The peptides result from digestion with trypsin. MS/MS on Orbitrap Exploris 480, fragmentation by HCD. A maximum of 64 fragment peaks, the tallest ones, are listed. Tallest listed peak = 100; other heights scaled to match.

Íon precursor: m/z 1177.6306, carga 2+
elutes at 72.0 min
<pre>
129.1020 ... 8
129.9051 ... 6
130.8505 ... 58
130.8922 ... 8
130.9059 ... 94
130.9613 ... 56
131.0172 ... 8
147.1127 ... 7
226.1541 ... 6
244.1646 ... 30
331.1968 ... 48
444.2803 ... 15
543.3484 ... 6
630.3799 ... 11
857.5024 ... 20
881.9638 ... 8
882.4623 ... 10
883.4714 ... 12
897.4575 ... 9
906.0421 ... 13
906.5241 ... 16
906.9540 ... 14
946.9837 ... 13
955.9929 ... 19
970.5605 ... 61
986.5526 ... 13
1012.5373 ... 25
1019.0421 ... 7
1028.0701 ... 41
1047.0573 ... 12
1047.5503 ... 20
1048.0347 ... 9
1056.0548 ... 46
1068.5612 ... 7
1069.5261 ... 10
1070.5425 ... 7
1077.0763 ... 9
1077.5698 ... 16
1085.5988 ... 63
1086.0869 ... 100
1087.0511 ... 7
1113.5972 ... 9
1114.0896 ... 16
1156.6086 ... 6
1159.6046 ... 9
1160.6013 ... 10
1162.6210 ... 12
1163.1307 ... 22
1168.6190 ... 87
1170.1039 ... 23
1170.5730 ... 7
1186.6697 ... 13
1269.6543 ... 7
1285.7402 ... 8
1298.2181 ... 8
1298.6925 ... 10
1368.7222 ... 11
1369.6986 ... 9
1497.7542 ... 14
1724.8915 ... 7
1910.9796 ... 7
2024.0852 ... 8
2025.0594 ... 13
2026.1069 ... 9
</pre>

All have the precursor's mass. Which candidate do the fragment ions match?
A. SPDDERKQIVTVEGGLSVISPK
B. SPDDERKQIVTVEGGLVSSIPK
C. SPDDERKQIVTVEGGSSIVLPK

The peptide is SPDDERKQIVTVEGGLSVISPK (A).

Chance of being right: 0.99
Fragment matches: 129.1020 y1-H2O, 147.1127 y1, 226.1541 y2-H2O, 244.1646 y2, 331.1968 y3, 444.2803 y4, 543.3484 y5, 630.3799 y6, 857.5024 y9, 897.4575 b17-H2O(2+), 906.0421 y17(2+), 946.9837 b18-H2O(2+), 955.9929 b18(2+), 970.5605 y18(2+), 986.5526 y10, 1012.5373 b19(2+), 1028.0701 y19(2+), 1047.0573 b20-H2O(2+), 1047.5503 b20-NH3(2+), 1056.0548 b20(2+), 1069.5261 b9, 1077.0763 y20-NH3(2+), 1077.5698 y20-NH3(2+) isotope, 1186.6697 y12, 1269.6543 b11, 1285.7402 y13, 1368.7222 b12, 1497.7542 b13, 1724.8915 b16, 1910.9796 b18, 2024.0852 b19